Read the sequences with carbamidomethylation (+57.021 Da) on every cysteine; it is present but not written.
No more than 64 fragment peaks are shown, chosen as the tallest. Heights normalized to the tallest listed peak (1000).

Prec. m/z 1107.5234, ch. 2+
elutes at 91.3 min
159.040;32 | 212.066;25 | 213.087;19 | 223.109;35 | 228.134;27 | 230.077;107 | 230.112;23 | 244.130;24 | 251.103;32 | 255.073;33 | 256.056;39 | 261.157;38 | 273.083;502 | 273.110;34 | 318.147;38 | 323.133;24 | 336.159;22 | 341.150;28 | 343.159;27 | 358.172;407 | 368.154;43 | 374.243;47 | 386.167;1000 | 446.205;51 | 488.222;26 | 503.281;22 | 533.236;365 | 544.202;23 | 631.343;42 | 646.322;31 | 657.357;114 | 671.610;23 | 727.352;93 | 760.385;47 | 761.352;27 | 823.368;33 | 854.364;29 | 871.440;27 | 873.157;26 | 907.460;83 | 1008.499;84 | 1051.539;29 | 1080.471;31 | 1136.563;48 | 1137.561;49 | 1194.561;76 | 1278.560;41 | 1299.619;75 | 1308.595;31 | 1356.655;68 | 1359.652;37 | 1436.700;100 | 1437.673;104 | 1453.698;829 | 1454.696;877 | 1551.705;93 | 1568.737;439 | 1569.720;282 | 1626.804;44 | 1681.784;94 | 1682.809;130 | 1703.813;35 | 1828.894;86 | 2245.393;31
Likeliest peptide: [+43.0058]-DNIFIDPGYQTFEQELNK
Confidence in the match: high, 99%
Molecular formula: C99H144N24O34 | Explained intensity: 78% | Bonds covered: 16 of 17 | Protein: Zinc finger MYM-type protein 2 (ZMYM2, Q9UBW7) | Position in protein: 1160-1177 | Species: Homo sapiens | Order taken from the database: N17-K18
Peaks accounted for:
y2 +NK: 261.157
y3 +L: 374.243
y4 +E: 503.281
y5 +Q: 631.343
y6 +E: 760.385
y7 +F: 907.460
y8 +T: 1008.499
y9 +Q: 1136.563
y10 +Y: 1299.619
y11 +G: 1356.655
y12 +P: 1453.698
y12++: 727.352
y13 +D: 1568.737
y14 +I: 1681.784
y15 +F: 1828.894
b1 +[+43.0058]-D: 159.040
b2 +N: 273.083
b3 +I: 386.167
b4 +F: 533.236
b5 +I: 646.322
b6 +D: 761.352
y2-NH3: 244.130
y13-NH3: 1551.705
b2-H2O: 255.073
b2-NH3: 256.056
b3-H2O: 368.154
a3: 358.172
DP internal: 213.087
NI internal: 228.134
QT internal: 230.112
PGY internal: 318.147
PGYQ internal: 446.205
y9 iso1: 1137.561
y12 iso1: 1454.696

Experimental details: This sample is of Homo sapiens origin. Sample details: strain: U2OS; treatment: untreated; time: 0 h; extract: His10-SUMO-2 conjugate purification (denaturing). Proteolytic enzyme: trypsin. The method of fragmentation was HCD.